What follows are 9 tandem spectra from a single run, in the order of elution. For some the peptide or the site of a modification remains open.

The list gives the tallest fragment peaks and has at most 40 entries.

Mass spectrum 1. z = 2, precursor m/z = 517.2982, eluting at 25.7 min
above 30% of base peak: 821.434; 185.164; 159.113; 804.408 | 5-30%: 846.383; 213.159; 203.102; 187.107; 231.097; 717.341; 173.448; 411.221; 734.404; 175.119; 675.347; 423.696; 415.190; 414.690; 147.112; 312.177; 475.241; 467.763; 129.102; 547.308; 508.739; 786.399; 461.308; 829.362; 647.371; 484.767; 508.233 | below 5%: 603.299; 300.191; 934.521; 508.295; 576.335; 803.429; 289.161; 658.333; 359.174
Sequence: VISSADSKVK
Conf.: 0.99
Matched intensity: 55%
Assigned peaks: y1-H2O (129.102); y1 (147.112); a2 (185.164); b2 (213.159); b3 (300.191); y8(2+) (411.221); y4 (461.308); y9(2+) (467.763); precursor-H2O(2+) (508.295); y5 (576.335); y6 (647.371); y7 (734.404); y8-H2O (803.429); y8-NH3 (804.408); y8 (821.434); y9 (934.521)

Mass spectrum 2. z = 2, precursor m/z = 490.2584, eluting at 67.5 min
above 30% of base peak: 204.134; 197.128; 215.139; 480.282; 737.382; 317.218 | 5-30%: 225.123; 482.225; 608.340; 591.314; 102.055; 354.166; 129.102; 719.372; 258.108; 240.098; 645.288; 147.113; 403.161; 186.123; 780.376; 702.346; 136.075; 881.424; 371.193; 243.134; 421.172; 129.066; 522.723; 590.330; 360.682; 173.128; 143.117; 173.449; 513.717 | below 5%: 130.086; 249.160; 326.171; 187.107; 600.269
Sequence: ELEQYIGK
Conf.: 0.99
Matched intensity: 78%
Assigned peaks: a1 (102.055); y1-H2O (129.102); y1-NH3 (130.086); immonium Y (136.075); y1 (147.113); y2-H2O (186.123); y2-NH3 (187.107); y2 (204.134); a2 (215.139); b2-H2O (225.123); int(EQ-H2O) (240.098); b2 (243.134); int(EQ) (258.108); y3 (317.218); b3-H2O (354.166); y6-NH3(2+) (360.682); int(LEQ) (371.193); int(EQY-H2O) (403.161); int(EQY) (421.172); y4 (480.282); b4-H2O (482.225); y5-NH3 (591.314); y5 (608.340); b5-H2O (645.288); y6-H2O (719.372); y6 (737.382)

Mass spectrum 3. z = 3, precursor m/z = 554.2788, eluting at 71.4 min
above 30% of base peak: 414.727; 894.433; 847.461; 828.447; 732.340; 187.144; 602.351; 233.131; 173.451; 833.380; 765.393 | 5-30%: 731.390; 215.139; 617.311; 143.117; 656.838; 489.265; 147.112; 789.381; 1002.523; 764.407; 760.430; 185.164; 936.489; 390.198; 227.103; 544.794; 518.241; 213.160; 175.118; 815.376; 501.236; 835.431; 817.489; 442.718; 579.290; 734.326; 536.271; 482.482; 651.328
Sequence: LRC[+58.0055]SVDTPELVNEK
Conf.: 0.90
Assigned peaks: y1 (147.112); int(LV-CO) (185.164); int(LV) (213.160); int(PE) (227.103); y3 (390.198); y7(2+) (414.727); y4 (489.265); b4 (518.241); y5 (602.351); b5 (617.311); y6 (731.390); b6 (732.340); b7-H2O (815.376); y7 (828.447); b7 (833.380)

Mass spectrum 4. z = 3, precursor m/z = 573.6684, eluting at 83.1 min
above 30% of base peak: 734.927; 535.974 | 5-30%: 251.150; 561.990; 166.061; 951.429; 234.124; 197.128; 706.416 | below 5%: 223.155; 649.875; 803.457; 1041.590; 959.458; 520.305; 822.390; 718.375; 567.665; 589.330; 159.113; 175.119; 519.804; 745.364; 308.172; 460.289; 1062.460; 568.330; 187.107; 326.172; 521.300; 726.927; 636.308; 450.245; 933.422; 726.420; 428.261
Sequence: IHGLTRPIIEEAITR
Conf.: 0.99
Matched intensity: 77%
Assigned peaks: y1 (175.119); a2 (223.155); b2 (251.150); b3 (308.172); int(GLTR) (428.261); y4 (460.289); y9(2+) (521.300); y14(3+) (535.974); precursor-H2O(3+) (567.665); y5 (589.330); y11(2+) (649.875); y12(2+) (706.416); y6 (718.375); y13-NH3(2+) (726.420); y13-NH3(2+)+i (726.927); y13(2+) (734.927); y14(2+) (803.457); y9 (1041.590)

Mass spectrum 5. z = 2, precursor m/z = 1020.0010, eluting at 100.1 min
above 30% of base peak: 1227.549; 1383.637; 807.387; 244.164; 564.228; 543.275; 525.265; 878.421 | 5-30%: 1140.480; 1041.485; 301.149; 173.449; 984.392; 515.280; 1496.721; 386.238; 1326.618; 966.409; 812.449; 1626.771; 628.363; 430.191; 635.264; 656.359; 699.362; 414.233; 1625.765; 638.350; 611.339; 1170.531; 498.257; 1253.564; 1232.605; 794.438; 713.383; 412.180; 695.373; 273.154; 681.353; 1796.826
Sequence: IGSGVEIGVGEYAPSTYDPK
Conf.: 0.99
Matched intensity: 79%
Assigned peaks: y2 (244.164); int(GSGV) (301.149); a5 (386.238); b5 (414.233); a6 (515.280); b6-H2O (525.265); b6 (543.275); int(PSTYD) (564.228); a7 (628.363); b7-H2O (638.350); b7 (656.359); b8-H2O (695.373); b8 (713.383); b9-H2O (794.438); y7 (807.387); b9 (812.449); y8 (878.421); y9 (1041.485); y10 (1170.531); y11 (1227.549); b13 (1232.605); y12 (1326.618); y13 (1383.637); y14 (1496.721); y15 (1625.765); y15+i (1626.771)

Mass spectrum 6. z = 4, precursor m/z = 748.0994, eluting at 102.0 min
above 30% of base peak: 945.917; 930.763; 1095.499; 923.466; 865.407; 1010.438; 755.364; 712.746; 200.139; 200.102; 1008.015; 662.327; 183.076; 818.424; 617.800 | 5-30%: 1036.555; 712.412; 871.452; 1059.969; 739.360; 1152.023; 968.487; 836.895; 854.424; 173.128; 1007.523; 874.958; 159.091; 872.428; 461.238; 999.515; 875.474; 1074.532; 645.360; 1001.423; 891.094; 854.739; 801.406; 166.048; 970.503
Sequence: AQTEEKLAVEC[+58.0055]GYWNNFRYNPAAEK
Conf.: 0.90
Assigned peaks: immonium W (159.091); b2-NH3 (183.076); b2 (200.102); y11(2+) (662.327); y12(2+) (755.364); y13(2+) (836.895); b8-NH3 (854.424); y14(2+) (865.407); b8 (871.452); y23(3+) (930.763); y15(2+) (945.917); y16-H2O(2+) (1001.423); y16(2+) (1010.438); y17(2+) (1059.969); y18(2+) (1095.499); y19(2+) (1152.023)

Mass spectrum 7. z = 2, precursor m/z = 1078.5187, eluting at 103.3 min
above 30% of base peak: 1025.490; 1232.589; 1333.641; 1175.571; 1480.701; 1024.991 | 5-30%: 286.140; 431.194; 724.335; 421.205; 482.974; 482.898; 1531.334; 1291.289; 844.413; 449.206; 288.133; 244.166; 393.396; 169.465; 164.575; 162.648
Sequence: EGVYVQFTGPAYESPQEVR
Conf.: 0.90
Matched intensity: 54%
Assigned peaks: b3 (286.140); a4 (421.205); b4-H2O (431.194); b4 (449.206); y7 (844.413); y10 (1175.571); y11 (1232.589); y12 (1333.641); y13 (1480.701)

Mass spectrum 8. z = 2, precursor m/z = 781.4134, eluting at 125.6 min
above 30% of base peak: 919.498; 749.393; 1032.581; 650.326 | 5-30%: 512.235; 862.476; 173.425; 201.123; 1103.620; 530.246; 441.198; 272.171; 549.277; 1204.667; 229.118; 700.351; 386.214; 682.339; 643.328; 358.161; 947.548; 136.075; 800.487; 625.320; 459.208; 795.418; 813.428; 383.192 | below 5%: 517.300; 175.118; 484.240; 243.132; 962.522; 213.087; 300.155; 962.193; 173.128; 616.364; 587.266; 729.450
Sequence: DLETALGIVTYNPR
Conf.: 0.99
Matched intensity: 86%
Assigned peaks: immonium Y (136.075); y1 (175.118); a2 (201.123); b2 (229.118); int(LE) (243.132); y2 (272.171); b3 (358.161); y3 (386.214); b4-H2O (441.198); b4 (459.208); b5-H2O (512.235); b5 (530.246); y4 (549.277); b6-H2O (625.320); b6 (643.328); y5 (650.326); b7-H2O (682.339); b7 (700.351); y6 (749.393); b8-H2O (795.418); b8 (813.428); y7 (862.476); y8 (919.498); y9 (1032.581); y10 (1103.620); y11 (1204.667)
Apparently also in the isolation window: GNDDTLFALVDGVVK/2 at m/z 781.91, with y5 (517.300); y6 (616.364); y7 (729.450); y8 (800.487); y9 (947.548)

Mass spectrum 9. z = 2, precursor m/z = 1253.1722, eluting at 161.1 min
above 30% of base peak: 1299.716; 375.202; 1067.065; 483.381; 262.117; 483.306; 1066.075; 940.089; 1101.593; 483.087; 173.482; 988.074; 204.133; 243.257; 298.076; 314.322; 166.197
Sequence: NFIPTYTAQAVSNLEQAGAVILGK
Conf.: 0.60
Other contenders: another sequence or form - 0.40
Assigned peaks: y2 (204.133); b2 (262.117); b3 (375.202); y21(2+) (1066.075); y13 (1299.716)

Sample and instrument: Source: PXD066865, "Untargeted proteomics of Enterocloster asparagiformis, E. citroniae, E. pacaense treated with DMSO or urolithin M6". Sample details: material: cell lysate; treatment: vehicle (DMSO); time: 4 h. enzyme=trypsin. Mass spectrometer: Orbitrap Fusion.